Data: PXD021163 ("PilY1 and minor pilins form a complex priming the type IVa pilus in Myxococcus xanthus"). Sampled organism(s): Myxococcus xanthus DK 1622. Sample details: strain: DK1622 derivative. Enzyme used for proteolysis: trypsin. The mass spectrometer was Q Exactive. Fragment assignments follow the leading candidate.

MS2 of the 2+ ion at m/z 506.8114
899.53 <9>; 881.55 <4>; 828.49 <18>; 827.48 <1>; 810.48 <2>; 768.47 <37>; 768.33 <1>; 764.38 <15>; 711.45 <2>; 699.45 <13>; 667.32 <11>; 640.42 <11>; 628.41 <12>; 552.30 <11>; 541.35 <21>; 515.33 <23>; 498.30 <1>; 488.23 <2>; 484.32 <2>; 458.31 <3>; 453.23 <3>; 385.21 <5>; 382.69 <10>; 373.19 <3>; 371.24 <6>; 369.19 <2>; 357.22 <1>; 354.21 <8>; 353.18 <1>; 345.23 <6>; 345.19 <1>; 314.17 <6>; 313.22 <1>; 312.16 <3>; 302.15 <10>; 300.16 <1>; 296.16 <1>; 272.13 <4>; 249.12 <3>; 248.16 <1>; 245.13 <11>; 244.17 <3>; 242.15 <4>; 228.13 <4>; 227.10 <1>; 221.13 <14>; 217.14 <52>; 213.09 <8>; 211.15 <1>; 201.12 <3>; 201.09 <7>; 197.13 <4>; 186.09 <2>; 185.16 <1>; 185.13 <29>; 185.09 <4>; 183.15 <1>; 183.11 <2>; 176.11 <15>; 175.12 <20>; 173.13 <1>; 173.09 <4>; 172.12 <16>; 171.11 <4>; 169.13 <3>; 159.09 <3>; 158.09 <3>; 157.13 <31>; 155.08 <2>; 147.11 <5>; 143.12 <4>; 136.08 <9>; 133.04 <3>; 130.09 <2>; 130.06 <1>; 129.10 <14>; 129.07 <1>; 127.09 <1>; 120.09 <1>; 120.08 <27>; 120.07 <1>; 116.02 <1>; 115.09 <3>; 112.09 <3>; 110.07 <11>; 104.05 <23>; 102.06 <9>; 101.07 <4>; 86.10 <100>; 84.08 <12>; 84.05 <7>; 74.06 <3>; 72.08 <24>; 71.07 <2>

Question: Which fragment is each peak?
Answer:
- 175.12: y1
- 458.31: y4
- 515.33: y5
- 628.41: y6
- 699.45: y7
- 828.49: y8
- 899.53: y9
- 185.13: b2
- 314.17: b3
- 385.21: b4
- 158.09: y1-17
- 810.48: y8-18
- 296.16: b3-18
- 157.13: a2
- 357.22: a4
- 228.13: internal-GLG
- 242.15: internal-ALG
- 272.13: internal-AEA
- 84.05: E-18 immonium
- 86.10: L/I immonium
- 102.06: E immonium
- 112.09: R-17 immonium

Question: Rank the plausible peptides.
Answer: LAEALGLGLR [99%]

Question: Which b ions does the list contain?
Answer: b2, b3 and b4.

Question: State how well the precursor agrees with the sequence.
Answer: Theory gives m/z 506.8111; the error is then +0.6 ppm.

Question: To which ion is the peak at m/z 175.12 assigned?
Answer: The ion y1 accounts for m/z 175.12: the last residue (R), charge 1+.

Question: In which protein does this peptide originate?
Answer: DNA-binding protein (MXAN_6796, Q1CXG0), residues 49 to 58.